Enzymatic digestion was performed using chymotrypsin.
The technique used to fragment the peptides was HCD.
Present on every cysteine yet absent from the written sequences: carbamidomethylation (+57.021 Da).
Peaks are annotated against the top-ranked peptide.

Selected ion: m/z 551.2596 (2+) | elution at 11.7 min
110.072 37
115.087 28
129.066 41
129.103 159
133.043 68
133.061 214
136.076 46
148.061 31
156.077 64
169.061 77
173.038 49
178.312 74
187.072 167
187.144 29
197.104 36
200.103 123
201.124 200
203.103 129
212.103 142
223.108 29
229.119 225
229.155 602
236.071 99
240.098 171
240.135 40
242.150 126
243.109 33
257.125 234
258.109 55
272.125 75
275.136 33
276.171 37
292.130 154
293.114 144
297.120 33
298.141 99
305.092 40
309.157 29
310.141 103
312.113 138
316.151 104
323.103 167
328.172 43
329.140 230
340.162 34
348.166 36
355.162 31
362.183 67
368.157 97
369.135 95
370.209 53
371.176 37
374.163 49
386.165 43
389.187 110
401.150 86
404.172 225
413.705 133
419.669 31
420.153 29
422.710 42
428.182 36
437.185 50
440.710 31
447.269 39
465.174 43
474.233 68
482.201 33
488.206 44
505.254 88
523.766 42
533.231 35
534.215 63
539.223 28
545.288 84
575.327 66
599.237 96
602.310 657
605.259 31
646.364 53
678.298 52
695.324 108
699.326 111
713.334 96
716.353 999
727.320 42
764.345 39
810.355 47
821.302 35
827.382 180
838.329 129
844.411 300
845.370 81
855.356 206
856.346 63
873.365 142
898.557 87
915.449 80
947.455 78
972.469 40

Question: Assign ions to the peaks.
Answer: 129.07 -> GA internal; 133.04 -> imm(C(cam)); 169.06 -> b2-H2O; 187.07 -> b2; 200.10 -> AQ internal; 229.16 -> y2; 240.10 -> b3-H2O; 243.11 -> QN internal; 257.13 -> GAQ internal; 258.11 -> b3; 328.17 -> NGR internal; 348.17 -> b7-H2O++; 368.16 -> b4-H2O; 371.18 -> y3-H2O; 374.16 -> GRC internal; 386.17 -> b4; 389.19 -> y3; 422.71 -> y7++; 428.18 -> b8-H2O++; 437.19 -> b8++; 482.20 -> b5-H2O; 488.21 -> NGRC internal; 539.22 -> b6-H2O; 545.29 -> y4; 602.31 -> y5; 695.32 -> b7-H2O; 699.33 -> y6-NH3; 713.33 -> b7; 716.35 -> y6; 827.38 -> y7-NH3; 844.41 -> y7; 845.37 -> a8; 855.36 -> b8-H2O; 856.35 -> b8-NH3; 873.37 -> b8; 915.45 -> y8; 972.47 -> y9

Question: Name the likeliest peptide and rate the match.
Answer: {"EGAQNGRCPL": "confident"}

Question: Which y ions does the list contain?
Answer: y2, y3, y4, y5, y6, y7, y8 and y9.